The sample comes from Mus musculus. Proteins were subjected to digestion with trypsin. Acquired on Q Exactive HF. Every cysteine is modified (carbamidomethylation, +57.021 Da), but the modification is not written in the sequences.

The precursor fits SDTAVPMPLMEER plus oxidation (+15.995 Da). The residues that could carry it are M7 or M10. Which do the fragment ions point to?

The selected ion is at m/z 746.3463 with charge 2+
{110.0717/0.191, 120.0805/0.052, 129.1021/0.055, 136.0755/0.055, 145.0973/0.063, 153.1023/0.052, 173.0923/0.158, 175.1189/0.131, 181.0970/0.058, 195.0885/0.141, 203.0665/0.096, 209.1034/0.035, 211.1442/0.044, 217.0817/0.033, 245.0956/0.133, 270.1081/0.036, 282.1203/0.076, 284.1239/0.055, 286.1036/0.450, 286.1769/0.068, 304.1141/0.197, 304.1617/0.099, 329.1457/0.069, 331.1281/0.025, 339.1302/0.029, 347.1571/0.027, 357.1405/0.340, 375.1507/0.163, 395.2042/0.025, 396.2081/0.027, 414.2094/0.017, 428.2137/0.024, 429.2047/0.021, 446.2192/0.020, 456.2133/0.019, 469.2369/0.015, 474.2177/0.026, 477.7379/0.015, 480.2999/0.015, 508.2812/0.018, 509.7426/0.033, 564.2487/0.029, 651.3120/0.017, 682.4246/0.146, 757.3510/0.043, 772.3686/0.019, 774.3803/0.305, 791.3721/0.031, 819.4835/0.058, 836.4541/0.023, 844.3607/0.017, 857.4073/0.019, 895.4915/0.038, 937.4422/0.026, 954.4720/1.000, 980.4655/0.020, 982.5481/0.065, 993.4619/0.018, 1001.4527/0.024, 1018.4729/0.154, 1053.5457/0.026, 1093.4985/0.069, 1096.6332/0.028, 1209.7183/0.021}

M7 fits y4 at 564.2487 and y6 at 774.3803; the alternative, M10, fails to. The modification is located at M7, i.e. SDTAVPM[Oxidation]PLMEER.

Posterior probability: 0.99
Annotation:
* 175.1189 = y1
* 203.0665 = b2
* 286.1036 = b3-H2O
* 304.1141 = b3
* 304.1617 = y2
* 347.1571 = a4
* 357.1405 = b4-H2O
* 375.1507 = b4
* 456.2133 = b5-H2O
* 474.2177 = b5
* 477.7379 = y8-CH4SO^2
* 509.7426 = y8^2
* 564.2487 = y4
* 757.3510 = y6-NH3
* 774.3803 = y6
* 954.4720 = y8-CH4SO
* 1001.4527 = y8-NH3
* 1018.4729 = y8
* 1053.5457 = y9-CH4SO